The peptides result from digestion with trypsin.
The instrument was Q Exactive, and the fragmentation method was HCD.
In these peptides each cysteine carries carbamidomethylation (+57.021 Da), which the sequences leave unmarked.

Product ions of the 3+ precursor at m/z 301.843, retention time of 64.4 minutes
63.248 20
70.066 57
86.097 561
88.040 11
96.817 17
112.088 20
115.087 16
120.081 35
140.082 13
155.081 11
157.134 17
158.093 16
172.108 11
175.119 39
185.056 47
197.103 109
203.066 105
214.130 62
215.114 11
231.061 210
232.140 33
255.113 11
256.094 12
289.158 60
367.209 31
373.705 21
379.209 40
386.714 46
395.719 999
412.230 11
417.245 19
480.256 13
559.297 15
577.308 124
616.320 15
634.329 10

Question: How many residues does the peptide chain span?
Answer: 8 amino acid residues.

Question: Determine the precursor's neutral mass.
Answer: 902.507 Da, which is the difference m/z − 1.00728 multiplied by 3.

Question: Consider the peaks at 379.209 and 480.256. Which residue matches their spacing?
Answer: They sit 101.047 apart, and that matches threonine (T) (residue mass 101.048).

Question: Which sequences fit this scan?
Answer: LGRPTFGR
Posterior probability: 99%
Close rivals: none found

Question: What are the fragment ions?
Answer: 175.119: y1; 232.140: y2; 379.209: y3; 480.256: y4; 577.308: y5; 289.158: y5^2; 367.209: y6^2; 395.719: y7^2; 158.093: y1-NH3; 214.130: y2-H2O; 215.114: y2-NH3; 559.297: y5-H2O; 386.714: y7-H2O^2; 412.230: internal GRPT; 70.066: imm. P; 86.097: imm. L/I; 112.088: imm. R-NH3; 120.081: imm. F